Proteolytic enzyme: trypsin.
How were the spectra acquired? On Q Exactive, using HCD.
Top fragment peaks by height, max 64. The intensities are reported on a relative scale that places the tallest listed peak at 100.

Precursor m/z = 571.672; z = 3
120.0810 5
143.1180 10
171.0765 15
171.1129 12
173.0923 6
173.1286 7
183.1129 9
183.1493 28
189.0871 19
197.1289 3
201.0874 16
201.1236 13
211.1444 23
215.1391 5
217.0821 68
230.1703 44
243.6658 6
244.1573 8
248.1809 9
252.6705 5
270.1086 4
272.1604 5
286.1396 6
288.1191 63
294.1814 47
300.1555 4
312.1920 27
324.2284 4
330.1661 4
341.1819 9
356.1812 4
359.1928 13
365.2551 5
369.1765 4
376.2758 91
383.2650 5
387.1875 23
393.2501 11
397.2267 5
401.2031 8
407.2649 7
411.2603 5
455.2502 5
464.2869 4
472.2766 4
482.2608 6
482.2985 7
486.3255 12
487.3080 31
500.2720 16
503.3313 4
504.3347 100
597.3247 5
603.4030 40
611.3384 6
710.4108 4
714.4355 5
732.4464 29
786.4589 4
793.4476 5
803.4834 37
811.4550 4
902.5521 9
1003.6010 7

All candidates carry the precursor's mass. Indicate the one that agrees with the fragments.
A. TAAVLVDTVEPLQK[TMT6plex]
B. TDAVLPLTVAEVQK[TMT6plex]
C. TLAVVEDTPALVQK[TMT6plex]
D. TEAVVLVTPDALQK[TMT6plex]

Best fit: B

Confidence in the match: 0.99
Matched peaks: y1 (376.28); y2 (504.33); y2++ (252.67); y3 (603.40); y4 (732.45); y5 (803.48); y6 (902.55); y7 (1003.60); b2 (217.08); b3 (288.12); b4 (387.19); b5 (500.27); b6 (597.32); b7 (710.41); b8 (811.46); y2-H2O (486.33); y2-NH3 (487.31); y2-NH3++ (244.16); y4-H2O (714.44); y5-NH3 (786.46); b3-H2O (270.11); b4-H2O (369.18); b5-H2O (482.26); b8-H2O (793.45); a2 (189.09); a4 (359.19); a5 (472.28); int. AV-CO (143.12); int. AV (171.11); int. AE-CO (173.09); int. TV-CO (173.13); int. TV-H2O (183.11); int. LP-CO (183.15); int. LT-H2O (197.13); int. AE (201.09); int. TV (201.12); int. LP (211.14); int. LT (215.14); int. TVA (272.16); int. DAV (286.14); int. PLT-H2O (294.18); int. VAE (300.16); int. PLT (312.19); int. LPL (324.23); int. TVAE (401.20); int. PLTV (411.26); int. PLTVA (482.30); int. PLTVAE (611.34); tag ion (230.17)